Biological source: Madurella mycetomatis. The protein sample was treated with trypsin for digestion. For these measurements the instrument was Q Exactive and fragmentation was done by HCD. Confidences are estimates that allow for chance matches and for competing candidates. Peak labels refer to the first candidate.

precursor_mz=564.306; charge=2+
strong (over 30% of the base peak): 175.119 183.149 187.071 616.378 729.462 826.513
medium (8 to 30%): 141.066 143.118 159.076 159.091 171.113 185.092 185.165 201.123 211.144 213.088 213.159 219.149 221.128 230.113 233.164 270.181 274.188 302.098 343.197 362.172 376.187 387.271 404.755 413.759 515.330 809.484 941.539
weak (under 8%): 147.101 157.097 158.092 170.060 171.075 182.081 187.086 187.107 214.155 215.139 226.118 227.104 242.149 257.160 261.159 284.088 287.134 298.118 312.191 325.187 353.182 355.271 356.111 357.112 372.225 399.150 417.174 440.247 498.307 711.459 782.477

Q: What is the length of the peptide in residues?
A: Residues: 10.

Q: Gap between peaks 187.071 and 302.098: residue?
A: Spacing 115.027 -> aspartate (D), residue mass 115.027.

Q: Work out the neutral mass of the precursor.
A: By the relation M = (m/z − 1.00728) × 2, M is 1126.597 Da.

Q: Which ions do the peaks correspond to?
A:
616.38 y(5)
826.51 y(7)
729.46 y(6)
175.12 y(1)
187.07 b(2)
183.15 int. PL-CO
515.33 y(4)
159.08 a(2)
185.17 int. IV-CO
387.27 y(3)
230.11 int. TQ
213.16 int. IV
211.14 int. PL
302.10 b(3)
185.09 int. DP-CO
213.09 int. DP
404.76 y(7)-H2O++
941.54 y(8)
413.76 y(7)++
274.19 y(2)
343.20 int. LTQ
809.48 y(7)-NH3
498.31 y(4)-NH3
242.15 int. QI
215.14 int. LT
257.16 y(2)-NH3
440.25 int. PLTQ
312.19 int. PLT
325.19 int. LTQ-H2O
399.15 b(4)
214.16 int. QI-CO
284.09 b(3)-H2O
158.09 y(1)-NH3

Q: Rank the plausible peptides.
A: ADDPLTQIVR
Estimated probability: 0.99

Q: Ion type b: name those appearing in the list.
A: b2, b3 and b4.